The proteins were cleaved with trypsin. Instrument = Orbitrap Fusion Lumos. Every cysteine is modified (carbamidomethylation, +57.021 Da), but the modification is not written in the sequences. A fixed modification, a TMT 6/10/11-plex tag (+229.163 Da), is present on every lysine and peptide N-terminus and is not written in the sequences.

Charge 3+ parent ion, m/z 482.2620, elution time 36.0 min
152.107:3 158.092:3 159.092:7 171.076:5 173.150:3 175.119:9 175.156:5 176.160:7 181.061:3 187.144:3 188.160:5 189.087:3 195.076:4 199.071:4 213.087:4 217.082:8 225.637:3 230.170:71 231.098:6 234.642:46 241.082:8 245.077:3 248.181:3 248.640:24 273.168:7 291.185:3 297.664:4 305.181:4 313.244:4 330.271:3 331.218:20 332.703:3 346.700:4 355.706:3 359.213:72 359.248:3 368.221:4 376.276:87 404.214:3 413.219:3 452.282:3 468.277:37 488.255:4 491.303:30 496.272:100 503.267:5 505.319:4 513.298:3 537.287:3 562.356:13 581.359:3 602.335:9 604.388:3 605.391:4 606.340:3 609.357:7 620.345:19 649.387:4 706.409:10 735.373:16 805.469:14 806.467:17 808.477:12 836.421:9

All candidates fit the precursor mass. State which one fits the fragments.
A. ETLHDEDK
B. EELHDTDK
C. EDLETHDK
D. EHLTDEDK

EHLTDEDK, candidate D. Match counts for b and y ions: 7 for A, 4 for B, 3 for C and 12 for D.

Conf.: 0.99
Annotation:
376.28  y1
491.30  y2
620.35  y3
735.37  y4
836.42  y5
359.21  b1
496.27  b2
248.64  b2 2+
609.36  b3
305.18  b3 2+
355.71  b4 2+
413.22  b5 2+
359.25  y1-NH3
602.34  y3-H2O
346.70  b4-H2O 2+
404.21  b5-H2O 2+
331.22  a1
468.28  a2
581.36  a3
189.09  TD-CO internal
199.07  TD-H2O internal
217.08  TD internal
245.08  DE internal
230.17  tag ion